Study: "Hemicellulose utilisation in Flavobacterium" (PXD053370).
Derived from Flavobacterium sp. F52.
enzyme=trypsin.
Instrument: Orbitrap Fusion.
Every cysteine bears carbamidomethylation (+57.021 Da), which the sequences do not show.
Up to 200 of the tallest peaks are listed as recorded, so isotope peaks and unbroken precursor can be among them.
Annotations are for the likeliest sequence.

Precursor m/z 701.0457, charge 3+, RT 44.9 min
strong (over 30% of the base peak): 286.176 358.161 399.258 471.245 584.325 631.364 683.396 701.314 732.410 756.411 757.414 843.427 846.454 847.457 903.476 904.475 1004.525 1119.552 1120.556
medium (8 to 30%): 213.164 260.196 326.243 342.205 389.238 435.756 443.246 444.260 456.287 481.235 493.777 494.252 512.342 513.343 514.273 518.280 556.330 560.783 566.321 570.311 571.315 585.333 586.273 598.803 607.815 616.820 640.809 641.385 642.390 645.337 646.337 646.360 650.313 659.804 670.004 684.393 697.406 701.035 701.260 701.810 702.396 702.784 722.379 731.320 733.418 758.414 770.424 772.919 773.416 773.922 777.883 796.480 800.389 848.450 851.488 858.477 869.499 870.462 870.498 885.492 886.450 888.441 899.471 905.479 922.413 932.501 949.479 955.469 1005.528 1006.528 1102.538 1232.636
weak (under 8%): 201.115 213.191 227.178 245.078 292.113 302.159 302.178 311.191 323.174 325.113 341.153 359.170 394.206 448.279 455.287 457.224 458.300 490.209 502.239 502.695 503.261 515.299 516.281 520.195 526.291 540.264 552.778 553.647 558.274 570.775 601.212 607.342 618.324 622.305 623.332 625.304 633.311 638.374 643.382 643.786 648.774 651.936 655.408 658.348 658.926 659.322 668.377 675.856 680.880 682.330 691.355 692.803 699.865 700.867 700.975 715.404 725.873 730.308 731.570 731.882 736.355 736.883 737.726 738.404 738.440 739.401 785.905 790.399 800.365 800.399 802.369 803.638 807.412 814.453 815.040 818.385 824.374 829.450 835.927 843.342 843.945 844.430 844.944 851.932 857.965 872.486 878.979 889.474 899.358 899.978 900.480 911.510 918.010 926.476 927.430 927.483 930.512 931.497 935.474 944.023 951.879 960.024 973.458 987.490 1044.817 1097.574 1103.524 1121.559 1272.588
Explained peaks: 260.196 [y2+]; 389.238 [y3+]; 518.280 [y4+]; 631.364 [y5+]; 732.410 [y6+]; 846.454 [y7+]; 903.476 [y8+]; 1004.525 [y9+]; 1119.552 [y10+]; 655.408 [b6+]; 770.424 [b7+]; 886.450 [y8-NH3+]; 987.490 [y9-NH3+]; 494.252 [y9-NH3++]; 835.927 [y15-H2O++]; 326.243 [internal-IVI]; 358.161 [internal-IED]; 455.287 [internal-IVIE]; 471.245 [internal-IEDI]; 733.418 [y6+ isotope]; 904.475 [y8+ isotope]; 905.479 [y8+ 2nd isotope]; 1005.528 [y9+ isotope]; 1006.528 [y9+ 2nd isotope]; 1120.556 [y10+ isotope]; 1121.559 [y10+ 2nd isotope]
First choice: TVIVIEDIVDTGNTIEELK, 80%; else TVIVIEDVIDTGNTIEELK, 20%
Two adjacent residues could be the other way round.
Measured neutral mass: 2100.115 Da